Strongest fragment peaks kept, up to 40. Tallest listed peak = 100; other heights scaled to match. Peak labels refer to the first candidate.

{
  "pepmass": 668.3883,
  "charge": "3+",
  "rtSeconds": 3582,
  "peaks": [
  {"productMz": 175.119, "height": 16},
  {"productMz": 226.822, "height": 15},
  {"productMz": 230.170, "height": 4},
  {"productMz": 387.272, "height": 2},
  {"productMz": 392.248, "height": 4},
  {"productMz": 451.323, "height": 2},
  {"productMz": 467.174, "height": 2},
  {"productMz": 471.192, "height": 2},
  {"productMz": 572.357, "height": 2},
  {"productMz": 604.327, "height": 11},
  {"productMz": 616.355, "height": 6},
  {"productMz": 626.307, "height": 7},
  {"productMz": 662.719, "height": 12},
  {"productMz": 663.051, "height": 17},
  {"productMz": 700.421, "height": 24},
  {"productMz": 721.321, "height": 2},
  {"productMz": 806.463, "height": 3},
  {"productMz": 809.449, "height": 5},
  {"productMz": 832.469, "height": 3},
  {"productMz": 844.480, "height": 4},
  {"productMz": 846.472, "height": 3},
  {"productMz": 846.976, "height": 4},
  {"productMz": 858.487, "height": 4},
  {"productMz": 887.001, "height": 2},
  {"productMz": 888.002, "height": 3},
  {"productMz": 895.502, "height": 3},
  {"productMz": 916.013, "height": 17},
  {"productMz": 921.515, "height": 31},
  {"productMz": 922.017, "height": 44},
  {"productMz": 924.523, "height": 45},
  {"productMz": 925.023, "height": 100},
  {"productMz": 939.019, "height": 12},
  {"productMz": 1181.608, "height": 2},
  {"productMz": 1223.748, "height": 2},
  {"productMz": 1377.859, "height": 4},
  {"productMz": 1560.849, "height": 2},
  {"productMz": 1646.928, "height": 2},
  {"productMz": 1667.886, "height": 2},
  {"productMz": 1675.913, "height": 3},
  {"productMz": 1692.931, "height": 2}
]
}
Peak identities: 175.119: y1; 387.272: y3; 572.357: y5; 832.469: y7; 1377.859: y9; 806.463: y11 2+; 392.248: b1; 626.307: b3; 858.487: b10 2+; 662.719: precursor-NH3 3+; 663.051: precursor-NH3 3+ 13C
Likeliest peptide: [+304.2071]-SPDK[+304.2071]IYPGQVLR with a sodium ion in place of a proton (+21.982 Da) (unlocalised)
How sure: about even, 40%
Neutral mass: 2002.143 Da

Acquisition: Digestion protease: trypsin. MS instrument: Orbitrap Fusion Lumos.